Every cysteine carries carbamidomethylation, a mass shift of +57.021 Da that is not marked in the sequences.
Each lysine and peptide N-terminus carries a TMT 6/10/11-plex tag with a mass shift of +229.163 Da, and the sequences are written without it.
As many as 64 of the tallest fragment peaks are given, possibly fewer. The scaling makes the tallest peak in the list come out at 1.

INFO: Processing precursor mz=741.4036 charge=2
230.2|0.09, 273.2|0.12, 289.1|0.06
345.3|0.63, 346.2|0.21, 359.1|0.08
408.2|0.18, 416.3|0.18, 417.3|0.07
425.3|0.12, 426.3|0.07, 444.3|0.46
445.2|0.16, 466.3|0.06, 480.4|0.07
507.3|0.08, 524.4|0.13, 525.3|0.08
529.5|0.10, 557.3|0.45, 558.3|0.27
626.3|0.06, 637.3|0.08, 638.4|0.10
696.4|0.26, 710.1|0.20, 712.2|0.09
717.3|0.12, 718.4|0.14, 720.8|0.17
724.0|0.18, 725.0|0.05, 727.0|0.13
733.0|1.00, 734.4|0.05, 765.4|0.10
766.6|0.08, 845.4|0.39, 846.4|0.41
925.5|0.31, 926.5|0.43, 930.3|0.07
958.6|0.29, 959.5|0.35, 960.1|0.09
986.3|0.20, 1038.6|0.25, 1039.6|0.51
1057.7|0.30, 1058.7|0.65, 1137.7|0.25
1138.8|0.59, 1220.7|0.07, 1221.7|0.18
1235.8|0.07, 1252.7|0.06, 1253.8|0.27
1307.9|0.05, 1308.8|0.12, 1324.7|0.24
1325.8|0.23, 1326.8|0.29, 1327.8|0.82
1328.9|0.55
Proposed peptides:
- DVICQIVYSR 0.99
Elemental formula: C62[13C]4H109N16[15N]O19S | Monoisotopic mass: 1480.7911 Da | Precursor error: +1.1 ppm | Bond coverage: 9 of 9 | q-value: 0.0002 | Taxon: Paratrimastix pyriformis | Measured neutral mass: 1480.793 Da | Residues the ladder does not order: none
Fragment ions:
m/z 345.3: b1
m/z 408.2: y3-NH3
m/z 416.3: a2
m/z 425.3: y3
m/z 444.3: b2
m/z 445.2: b2 13C
m/z 507.3: y4-NH3
m/z 524.4: y4
m/z 529.5: a3
m/z 557.3: b3
m/z 637.3: y5
m/z 717.3: b4
m/z 765.4: y6
m/z 845.4: b5
m/z 925.5: y7
m/z 958.6: b6
m/z 1038.6: y8
m/z 1039.6: b7-H2O
m/z 1057.7: b7
m/z 1137.7: y9
m/z 1220.7: b8
m/z 1307.9: b9

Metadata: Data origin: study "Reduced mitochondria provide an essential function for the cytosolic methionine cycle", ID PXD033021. Source organism: Paratrimastix pyriformis. The sample: material: cells; tmt channels: differential centrifugation subcellular fractions (LOPIT). Peptides were produced with trypsin as the protease. Fragmentation: CID; instrument: Orbitrap Fusion. Fragments were measured at unit resolution, so match them within 0.5 m/z.